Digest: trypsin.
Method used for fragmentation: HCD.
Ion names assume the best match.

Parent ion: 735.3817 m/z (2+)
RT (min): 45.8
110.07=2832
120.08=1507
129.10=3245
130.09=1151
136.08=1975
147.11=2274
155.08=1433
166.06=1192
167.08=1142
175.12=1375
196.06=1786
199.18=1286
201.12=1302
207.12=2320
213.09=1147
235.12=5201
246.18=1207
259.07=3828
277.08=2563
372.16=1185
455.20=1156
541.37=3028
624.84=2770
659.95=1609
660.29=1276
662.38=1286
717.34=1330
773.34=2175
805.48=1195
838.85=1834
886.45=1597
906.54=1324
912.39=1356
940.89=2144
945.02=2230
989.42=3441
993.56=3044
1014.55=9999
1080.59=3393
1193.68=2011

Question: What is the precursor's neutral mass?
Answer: 1468.749 Da = 2 × (m/z − 1.00728).

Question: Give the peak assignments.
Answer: 147.11 -> y1 +K | 246.18 -> y2 +V | 541.37 -> y5 +PVV | 805.48 -> y7 +TY | 993.56 -> y9 +ST | 1080.59 -> y10 +S | 1193.68 -> y11 +L | 277.08 -> b2 +EM(+15.99) | 129.10 -> y1-H2O | 130.09 -> y1-NH3 | 213.09 -> b2-CH4SO | 259.07 -> b2-H2O | 372.16 -> b3-H2O | 136.08 -> imm. Y

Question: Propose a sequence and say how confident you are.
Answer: EM(+15.99)LSSTTYPVVVK (secure)

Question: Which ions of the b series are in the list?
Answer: b2.

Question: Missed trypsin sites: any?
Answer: It has none.